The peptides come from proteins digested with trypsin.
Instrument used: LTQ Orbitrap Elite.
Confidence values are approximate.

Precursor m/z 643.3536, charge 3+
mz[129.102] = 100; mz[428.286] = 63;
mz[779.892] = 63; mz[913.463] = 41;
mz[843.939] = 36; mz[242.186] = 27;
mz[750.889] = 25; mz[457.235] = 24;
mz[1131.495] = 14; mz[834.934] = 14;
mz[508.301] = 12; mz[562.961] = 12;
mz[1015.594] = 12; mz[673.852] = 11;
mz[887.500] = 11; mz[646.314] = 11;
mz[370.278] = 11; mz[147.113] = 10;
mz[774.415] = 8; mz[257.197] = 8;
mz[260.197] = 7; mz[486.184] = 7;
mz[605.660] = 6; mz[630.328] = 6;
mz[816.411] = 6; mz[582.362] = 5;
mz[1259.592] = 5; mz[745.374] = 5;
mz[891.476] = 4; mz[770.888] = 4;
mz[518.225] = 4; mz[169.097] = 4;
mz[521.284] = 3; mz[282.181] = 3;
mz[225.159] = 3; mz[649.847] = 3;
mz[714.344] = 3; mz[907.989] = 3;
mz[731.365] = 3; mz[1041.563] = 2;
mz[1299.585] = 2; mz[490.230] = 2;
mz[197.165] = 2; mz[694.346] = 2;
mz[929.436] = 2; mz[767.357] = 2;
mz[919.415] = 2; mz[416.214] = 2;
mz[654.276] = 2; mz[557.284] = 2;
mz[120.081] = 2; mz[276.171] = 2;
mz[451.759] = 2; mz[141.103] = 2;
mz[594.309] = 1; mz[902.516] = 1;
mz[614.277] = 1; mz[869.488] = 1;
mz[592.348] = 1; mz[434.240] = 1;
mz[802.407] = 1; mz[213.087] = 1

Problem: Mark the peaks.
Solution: y1-H2O (129.102), y4 (428.286), y15++ (779.892), y9 (913.463), y16++ (843.939), b2 (242.186), b14++ (750.889), y9++ (457.235), b16++ (834.934), b9++ (508.301), y16+++ (562.961), b9 (1015.594), y13++ (673.852), b8 (887.500), b3 (370.278), y1 (147.113), int KK (257.197), y2 (260.197), int PADSD (486.184), y17+++ (605.660), y8 (816.411), b5 (582.362), y7 (745.374), b17++ (891.476), y15-H2O++ (770.888), int PDTGF (518.225), int PA (169.097), y10++ (521.284), int PAI (282.181), b2-NH3 (225.159), y17++ (907.989), y14++ (731.365), y10 (1041.563), immonium F (120.081), int FK (276.171), int PA-CO (141.103), b8-H2O (869.488), b11++ (592.348), int TGFK (434.240), int PD (213.087)

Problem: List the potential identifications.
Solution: LKKPDTGFKPADSDPAIK
Conf.: 0.99
Other contenders: n/a